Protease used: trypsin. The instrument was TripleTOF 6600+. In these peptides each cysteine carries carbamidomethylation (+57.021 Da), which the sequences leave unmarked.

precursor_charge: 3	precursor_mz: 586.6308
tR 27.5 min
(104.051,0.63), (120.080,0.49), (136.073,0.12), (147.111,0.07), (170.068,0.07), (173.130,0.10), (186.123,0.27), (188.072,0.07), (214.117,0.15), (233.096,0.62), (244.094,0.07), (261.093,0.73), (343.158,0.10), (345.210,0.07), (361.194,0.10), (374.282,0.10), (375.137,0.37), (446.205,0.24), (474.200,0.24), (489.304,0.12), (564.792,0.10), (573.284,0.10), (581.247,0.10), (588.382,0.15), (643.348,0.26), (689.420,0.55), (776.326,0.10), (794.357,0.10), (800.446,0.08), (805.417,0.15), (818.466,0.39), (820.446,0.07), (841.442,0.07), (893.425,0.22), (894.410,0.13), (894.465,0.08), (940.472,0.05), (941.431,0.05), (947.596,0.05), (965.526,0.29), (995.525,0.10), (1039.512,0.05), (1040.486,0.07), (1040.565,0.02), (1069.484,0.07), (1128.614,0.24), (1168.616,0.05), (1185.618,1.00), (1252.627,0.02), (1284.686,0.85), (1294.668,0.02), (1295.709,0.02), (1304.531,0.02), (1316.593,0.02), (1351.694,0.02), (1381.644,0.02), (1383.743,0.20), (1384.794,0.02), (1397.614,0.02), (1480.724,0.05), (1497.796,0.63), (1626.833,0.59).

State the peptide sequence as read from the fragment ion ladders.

The precursor has m/z 586.6308 and charge 3+, which gives a neutral mass of 1756.871 Da.

y series, read from the C-terminus, starting from water plus a proton (19.018):
y1 147.111: +128.093 = K
y3 374.282: +227.171 = perhaps K + V (order unknown)
y4 489.304: +115.022 = D
y5 588.382: +99.078 = V
y6 689.420: +101.038 = T
y7 818.466: +129.046 = E
y8 965.526: +147.060 = F
y10 1185.618: +220.092 = perhaps G + Y (order unknown)
y11 1284.686: +99.068 = V
y12 1383.743: +99.057 = V
y13 1497.796: +114.053 = N
y14 1626.833: +129.037 = E
Gap from the last y ion to MH+: 131.04 = M

b series from the N-terminal end, starting value H+ (1.007):
b2 261.093: +260.086 = perhaps E + M (order unknown)
b3 375.137: +114.044 = N
b4 474.200: +99.063 = V
b? 1069.484: +595.284 = unidentified residues

These steps get as far as MENVV[220.092]FETVD[227.171]K, leaving the gaps open.

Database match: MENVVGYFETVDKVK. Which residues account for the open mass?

GY accounts for the 220.092 gap (calc. 220.085).
KV accounts for the 227.171 gap (calc. 227.163).
Its calculated mass is 1756.871 Da, and the precursor gives 1756.871.

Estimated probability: 0.99
Fragment annotation: M immonium (104.051), F immonium (120.080), y1+ (147.111), internal NV-CO (186.123), internal NV (214.117), a2+ (233.096), internal EN (244.094), b2+ (261.093), y6++ (345.210), y3+ (374.282), b3+ (375.137), a4+ (446.205), b4+ (474.200), y4+ (489.304), y9++ (564.792), y5+ (588.382), y6+ (689.420), b7-NH3+ (776.326), y7-H2O+ (800.446), y14-NH3++ (805.417), y7+ (818.466), y8+ (965.526), b9+ (1069.484), y9+ (1128.614), y10+ (1185.618), y11+ (1284.686), y12+ (1383.743), y13+ (1497.796), y14+ (1626.833)